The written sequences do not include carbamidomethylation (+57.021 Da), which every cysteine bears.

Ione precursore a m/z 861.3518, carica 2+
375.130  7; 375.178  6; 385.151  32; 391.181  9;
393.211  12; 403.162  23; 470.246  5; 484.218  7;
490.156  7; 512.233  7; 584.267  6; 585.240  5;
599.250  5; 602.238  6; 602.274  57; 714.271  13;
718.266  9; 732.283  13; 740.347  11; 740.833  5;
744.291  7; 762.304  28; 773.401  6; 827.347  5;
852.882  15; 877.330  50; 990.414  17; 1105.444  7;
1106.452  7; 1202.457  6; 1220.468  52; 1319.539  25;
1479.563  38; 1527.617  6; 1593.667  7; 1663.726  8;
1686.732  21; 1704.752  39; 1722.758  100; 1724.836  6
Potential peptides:
- ELCVDDIDCPNDEK - almost certain, 99%
Modified residues: only the fixed ones
Calculated monoisotopic mass: 1720.6920 Da
Intensity explained: 60%
Backbone bonds with an ion: 9 of 13
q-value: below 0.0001
Precursor neutral mass: 1720.689 Da
Marked peaks: 391.181 [y3]; 602.274 [y5]; 762.304 [y6]; 877.330 [y7]; 990.414 [y8]; 1105.444 [y9]; 1220.468 [y10]; 1319.539 [y11]; 1479.563 [y12]; 403.162 [b3]; 732.283 [b6]; 584.267 [y5-H2O]; 744.291 [y6-H2O]; 1202.457 [y10-H2O]; 385.151 [b3-H2O]; 484.218 [b4-H2O]; 599.250 [b5-H2O]; 714.271 [b6-H2O]; 375.130 [int. CVD]; 490.156 [int. CVDD]; 1106.452 [y9 isotope]

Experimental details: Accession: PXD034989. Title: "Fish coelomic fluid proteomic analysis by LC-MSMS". Digested with trypsin. Data acquired on timsTOF Pro.